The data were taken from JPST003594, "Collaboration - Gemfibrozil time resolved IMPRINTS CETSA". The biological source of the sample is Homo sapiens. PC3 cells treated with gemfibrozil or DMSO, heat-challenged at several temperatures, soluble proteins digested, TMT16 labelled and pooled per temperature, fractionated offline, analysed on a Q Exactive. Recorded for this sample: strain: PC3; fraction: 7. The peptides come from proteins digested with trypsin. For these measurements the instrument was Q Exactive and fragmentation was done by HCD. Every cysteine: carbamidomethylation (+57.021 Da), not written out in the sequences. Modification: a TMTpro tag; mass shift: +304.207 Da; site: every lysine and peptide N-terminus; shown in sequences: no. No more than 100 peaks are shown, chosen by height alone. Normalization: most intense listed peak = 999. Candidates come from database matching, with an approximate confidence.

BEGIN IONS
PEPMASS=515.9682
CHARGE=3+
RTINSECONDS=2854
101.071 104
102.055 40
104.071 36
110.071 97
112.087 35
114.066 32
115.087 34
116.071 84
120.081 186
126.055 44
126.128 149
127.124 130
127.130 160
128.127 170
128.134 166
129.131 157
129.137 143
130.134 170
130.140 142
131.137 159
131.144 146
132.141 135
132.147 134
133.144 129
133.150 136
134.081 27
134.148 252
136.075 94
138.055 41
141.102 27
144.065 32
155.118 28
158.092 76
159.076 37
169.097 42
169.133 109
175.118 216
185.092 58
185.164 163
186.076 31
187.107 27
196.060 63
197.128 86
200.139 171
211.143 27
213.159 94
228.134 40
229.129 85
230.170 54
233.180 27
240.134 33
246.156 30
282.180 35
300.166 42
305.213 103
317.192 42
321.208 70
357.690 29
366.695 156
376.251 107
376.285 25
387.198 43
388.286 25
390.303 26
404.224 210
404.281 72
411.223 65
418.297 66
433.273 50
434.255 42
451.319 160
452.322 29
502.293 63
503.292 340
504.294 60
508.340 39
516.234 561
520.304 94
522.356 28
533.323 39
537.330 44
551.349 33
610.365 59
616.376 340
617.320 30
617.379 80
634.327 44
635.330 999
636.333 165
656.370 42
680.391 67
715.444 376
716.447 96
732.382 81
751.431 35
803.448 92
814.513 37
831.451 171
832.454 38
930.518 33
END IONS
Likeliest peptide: AGSDPVVIVSAAR - 0.99
Monoisotopic mass: 1544.8847 Da
Intensity explained: 69%
Bonds covered: 12 of 12
Neutral mass: 1544.883 Da
Stretches of unproven order: none
Fragment assignments: 175.118 y1; 246.156 y2; 317.192 y3; 404.224 y4; 503.292 y5; 616.376 y6; 715.444 y7; 814.513 y8; 376.251 b1; 433.273 b2; 520.304 b3; 635.330 b4; 732.382 b5; 831.451 b6; 930.518 b7; 158.092 y1-NH3; 229.129 y2-NH3; 300.166 y3-NH3; 387.198 y4-NH3; 502.293 b3-H2O; 617.320 b4-H2O; 159.076 internal SA; 169.097 internal VS-H2O; 169.133 internal PV-CO; 185.164 internal VI-CO; 187.107 internal VS; 197.128 internal PV; 213.159 internal VI; 411.223 internal DPVV; 112.087 R-NH3 immonium; 305.213 whole tag; 126.128 tag reporter; 127.124 tag reporter; 127.130 tag reporter; 128.127 tag reporter; 128.134 tag reporter; 129.131 tag reporter; 129.137 tag reporter; 130.134 tag reporter; 130.140 tag reporter; 131.137 tag reporter; 131.144 tag reporter; 132.141 tag reporter; 132.147 tag reporter; 133.144 tag reporter; 133.150 tag reporter; 134.148 tag reporter; 504.294 y5 13C; 617.379 y6 13C; 636.333 b4 13C; 716.447 y7 13C; 832.454 b6 13C